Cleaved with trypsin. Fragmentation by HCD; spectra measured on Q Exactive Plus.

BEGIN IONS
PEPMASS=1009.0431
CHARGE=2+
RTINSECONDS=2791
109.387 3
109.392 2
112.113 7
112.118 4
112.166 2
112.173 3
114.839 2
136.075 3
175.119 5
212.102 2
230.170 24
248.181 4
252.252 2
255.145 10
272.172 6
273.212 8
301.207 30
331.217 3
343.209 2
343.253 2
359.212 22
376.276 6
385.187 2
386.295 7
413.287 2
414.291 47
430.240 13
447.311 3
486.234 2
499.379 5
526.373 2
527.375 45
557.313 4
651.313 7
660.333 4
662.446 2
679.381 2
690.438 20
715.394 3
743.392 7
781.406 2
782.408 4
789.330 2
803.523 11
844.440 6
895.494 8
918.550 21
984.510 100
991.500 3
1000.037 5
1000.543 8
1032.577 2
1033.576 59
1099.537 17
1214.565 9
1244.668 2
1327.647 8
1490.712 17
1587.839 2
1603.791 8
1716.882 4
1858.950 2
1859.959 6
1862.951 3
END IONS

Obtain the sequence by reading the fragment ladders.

A precursor at m/z 1009.0431 with charge 2+ means a neutral mass of 2016.072 Da.

From a start of water plus a proton (19.018), the y ions read from the C-terminal end:
y1 175.119: +156.101 = R
y2 272.172: +97.053 = P
y3 343.209: +71.037 = A
y4 430.240: +87.031 = S
y6 660.333: +230.093 = maybe E + T, or M + V; order not shown
y ion 984.510: +324.177 = a stretch that the mass alone does not identify
y ion 1099.537: +115.027 = D
y ion 1214.565: +115.028 = D
y ion 1327.647: +113.082 = L/I
y ion 1490.712: +163.065 = Y
y ion 1603.791: +113.079 = L/I
y ion 1716.882: +113.091 = L/I
MH+ - last y ion: 300.20 = A with the terminal +229.16

b fragments, read from the N-terminus, starting with one proton (1.007):
b1 301.207: +300.200 = A with the terminal +229.16
b2 414.291: +113.084 = L/I
b3 527.375: +113.084 = L/I
b4 690.438: +163.063 = Y
b5 803.523: +113.085 = L/I
b6 918.550: +115.027 = D
b7 1033.576: +115.026 = D
b9 1244.668: +211.092 = maybe N + P; order not shown
b ion 1587.839: +343.171 = a stretch that the mass alone does not identify

Joining the ladders at b 1244.668 and y 660.333: 113.09 = L/I

That gives [+229.1629]-ALLYLDD[211.092]L[230.093]SAPR; these steps do not settle the rest. Mass does not tell L from I, so L stands for either.

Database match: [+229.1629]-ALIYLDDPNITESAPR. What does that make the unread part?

211.092 = PN (calculated 211.096)
230.093 = TE (calculated 230.090)
Its calculated mass is 2016.073 Da, and the precursor gives 2016.072.

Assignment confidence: 99%
Assigned peaks: imm(Y) (136.075), y1 (175.119), internal PN (212.102), whole tag (230.170), y2-NH3 (255.145), y2 (272.172), a1 (273.212), b1 (301.207), y3 (343.209), a2 (386.295), b2 (414.291), y4 (430.240), a3 (499.379), b3 (527.375), y6 (660.333), a4 (662.446), b4 (690.438), b5 (803.523), b6 (918.550), y9 (984.510), parent-H2O++ (1000.037), parent-H2O++ 13C (1000.543), b7 (1033.576), y10 (1099.537), y11 (1214.565), b9 (1244.668), y12 (1327.647), y13 (1490.712), b12 (1587.839), y14 (1603.791), y15 (1716.882)